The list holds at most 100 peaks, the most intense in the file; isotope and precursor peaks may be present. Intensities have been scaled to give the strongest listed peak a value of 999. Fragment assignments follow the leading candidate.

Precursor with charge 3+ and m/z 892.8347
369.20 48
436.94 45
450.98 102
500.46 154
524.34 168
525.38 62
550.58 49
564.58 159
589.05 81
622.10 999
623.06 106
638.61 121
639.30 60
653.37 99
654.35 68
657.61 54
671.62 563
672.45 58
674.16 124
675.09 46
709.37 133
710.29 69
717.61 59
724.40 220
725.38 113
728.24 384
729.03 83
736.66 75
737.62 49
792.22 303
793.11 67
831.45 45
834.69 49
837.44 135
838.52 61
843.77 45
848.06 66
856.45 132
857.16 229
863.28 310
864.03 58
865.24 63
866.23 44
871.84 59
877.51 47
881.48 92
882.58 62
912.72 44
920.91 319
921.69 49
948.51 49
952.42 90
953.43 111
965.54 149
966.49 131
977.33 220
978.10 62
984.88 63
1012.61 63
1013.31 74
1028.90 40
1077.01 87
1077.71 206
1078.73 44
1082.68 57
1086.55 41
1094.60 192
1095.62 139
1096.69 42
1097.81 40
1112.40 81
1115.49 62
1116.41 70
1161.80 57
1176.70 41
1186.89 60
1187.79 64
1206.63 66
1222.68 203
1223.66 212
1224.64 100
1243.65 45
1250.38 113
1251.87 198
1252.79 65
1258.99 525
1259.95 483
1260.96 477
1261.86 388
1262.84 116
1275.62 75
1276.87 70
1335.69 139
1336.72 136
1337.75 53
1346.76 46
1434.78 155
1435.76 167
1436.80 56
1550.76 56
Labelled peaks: 524.34 -> y4, 653.37 -> y5, 724.40 -> y6, 837.44 -> y7, 965.54 -> y8, 1094.60 -> y9, 1222.68 -> y10, 1335.69 -> y11, 1434.78 -> y12, 450.98 -> b2 2+, 500.46 -> b3 2+, 564.58 -> b4 2+, 622.10 -> b5 2+, 671.62 -> b6 2+, 728.24 -> b7 2+, 792.22 -> b8 2+, 856.45 -> b9 2+, 920.91 -> b10 2+, 977.33 -> b11 2+, 1012.61 -> b12 2+, 1077.01 -> b13 2+, 1251.87 -> b16 2+, 948.51 -> y8-NH3, 525.38 -> y4 M+1, 725.38 -> y6 M+1, 838.52 -> y7 M+1, 1095.62 -> y9 M+1, 1336.72 -> y11 M+1, 1435.76 -> y12 M+1
Likeliest peptide: (tmtpro)-K(tmtpro)YVQDVLQEQLAESVYR (prob. 0.99)
Mods: a TMTpro tag on the N-terminus and a TMTpro tag on K1
Molecular formula: C108[13C]14H196N26[15N]4O36
Precursor error: +1.6 ppm
Intensity explained: 45%
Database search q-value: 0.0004
Order not shown by the fragments: K1-Y2, S14-Y16

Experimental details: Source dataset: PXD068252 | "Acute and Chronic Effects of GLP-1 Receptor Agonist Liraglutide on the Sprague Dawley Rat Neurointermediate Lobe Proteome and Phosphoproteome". The sample originates from Rattus norvegicus. The sample: material: neurointermediate lobe of pituitary; strain: Sprague Dawley; fraction: 10. Digestion was done with trypsin. Mass spectrometer: Orbitrap Fusion Lumos. Fragmentation method: CID. Fragment masses are of low resolution, good to about 0.5 m/z.